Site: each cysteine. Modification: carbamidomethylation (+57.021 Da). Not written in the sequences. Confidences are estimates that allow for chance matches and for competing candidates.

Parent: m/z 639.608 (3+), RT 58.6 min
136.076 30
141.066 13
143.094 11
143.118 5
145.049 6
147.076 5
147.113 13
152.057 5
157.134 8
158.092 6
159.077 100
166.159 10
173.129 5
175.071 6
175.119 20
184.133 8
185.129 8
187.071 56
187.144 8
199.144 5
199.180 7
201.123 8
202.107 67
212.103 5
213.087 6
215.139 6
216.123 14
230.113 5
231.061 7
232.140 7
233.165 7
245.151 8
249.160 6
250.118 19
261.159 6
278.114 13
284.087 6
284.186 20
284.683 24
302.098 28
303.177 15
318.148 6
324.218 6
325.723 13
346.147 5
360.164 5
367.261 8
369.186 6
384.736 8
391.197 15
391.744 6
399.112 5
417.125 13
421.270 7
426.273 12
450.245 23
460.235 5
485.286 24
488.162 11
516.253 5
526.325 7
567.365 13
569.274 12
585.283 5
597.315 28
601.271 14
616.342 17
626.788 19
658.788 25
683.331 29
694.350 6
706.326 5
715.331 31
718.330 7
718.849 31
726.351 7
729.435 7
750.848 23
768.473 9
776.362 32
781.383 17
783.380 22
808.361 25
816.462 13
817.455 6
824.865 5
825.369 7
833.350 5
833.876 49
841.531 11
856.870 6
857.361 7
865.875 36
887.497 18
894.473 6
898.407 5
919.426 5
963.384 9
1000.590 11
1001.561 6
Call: DADDAIDRM(ox)DGEFFAGR
Conf.: 0.99
Close rivals: nothing close
Explained intensity: 50%
Protein: Splicing factor, arginine/serine-rich 2 (SC-35), isoform CRA_a (Esi_0164_0021, D7FM62)
Position in protein: 80-96
Species: Ectocarpus siliculosus
Neutral mass: 1915.802 Da
Stretches of unproven order: D1-A2, R8-M9
Fragment annotation: y(1)-NH3 at 158.092, a(2) at 159.077, y(1) at 175.119, b(2) at 187.071, y(2) at 232.140, b(3)-H2O at 284.087, b(3) at 302.098, y(3) at 303.177, b(4)-H2O at 399.112, b(4) at 417.125, y(4) at 450.245, b(5) at 488.162, y(10)-CH4SO^2 at 569.274, y(5) at 597.315, y(10)^2 at 601.271, y(11)-CH4SO^2 at 626.788, y(11)^2 at 658.788, y(12)-CH4SO^2 at 683.331, y(12)-H2O^2 at 706.326, y(12)^2 at 715.331, y(13)-CH4SO^2 at 718.849, y(6) at 726.351, y(13)^2 at 750.848, y(14)-CH4SO^2 at 776.362, y(7) at 783.380, y(14)^2 at 808.361, y(15)-CH4SO^2 at 833.876, y(15)-H2O^2 at 856.870, y(15)-NH3^2 at 857.361, y(15)^2 at 865.875, y(8) at 898.407

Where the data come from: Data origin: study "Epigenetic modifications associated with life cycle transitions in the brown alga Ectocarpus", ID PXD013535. The sample was prepared from Ectocarpus siliculosus. Histones acid-extracted from isolated nuclei, TCA-precipitated, separated on 14% SDS-PAGE; bands excised and digested with trypsin/LysC (or chymotrypsin, ArgC, elastase); nanoLC-MS/MS on Q Exactive HF-X or TripleTOF 6600, Mascot search. Conditions of this sample: strain: Ec32; material: histones from isolated nuclei; extract: acid-extracted histones, SDS-PAGE gel band, protease digest. Cleavage enzyme: trypsin. Instrument: Q Exactive HF-X, HCD.